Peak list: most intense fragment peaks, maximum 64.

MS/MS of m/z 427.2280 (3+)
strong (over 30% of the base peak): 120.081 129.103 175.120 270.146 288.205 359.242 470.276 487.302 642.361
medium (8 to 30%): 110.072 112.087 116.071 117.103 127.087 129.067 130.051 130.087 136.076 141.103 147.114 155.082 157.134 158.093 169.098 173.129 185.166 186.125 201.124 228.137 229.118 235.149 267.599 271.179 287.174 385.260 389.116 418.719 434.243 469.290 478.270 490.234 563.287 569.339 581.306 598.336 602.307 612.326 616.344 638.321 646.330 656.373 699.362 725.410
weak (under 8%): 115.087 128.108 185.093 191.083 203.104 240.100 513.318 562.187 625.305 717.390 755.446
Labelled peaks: 175.120 y1+ +R; 288.205 y2+ +L; 359.242 y3+ +A; 487.302 y4+ +Q; 616.344 y5+ +E; 717.390 y6+ +T; 287.174 b2+ +TK[+57.0215]; 434.243 b3+ +F; 563.287 b4+ +E; 158.093 y1-NH3+; 271.179 y2-NH3+; 469.290 y4-H2O+; 470.276 y4-NH3+; 598.336 y5-H2O+; 581.306 y9-NH3++; 270.146 b2-NH3+; 646.330 b5-H2O+; 112.087 R-NH3 immonium; 120.081 F immonium
Sequence: TK[+57.0215]FETEQALR, probability 50% / [+57.0215]-TKFETEQALR, probability 25%
The doubt is over which residue is modified.

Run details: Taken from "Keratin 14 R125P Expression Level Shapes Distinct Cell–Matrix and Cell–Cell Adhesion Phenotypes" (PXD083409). Derived from Homo sapiens. Conditions of this sample: material: integrin adhesion complexes from keratinocytes; time: 72 h culture; extract: DTBP-crosslinked integrin adhesion complex isolation, in-gel trypsin digestion. Digestion was done with trypsin. Instrument of acquisition: Q Exactive HF.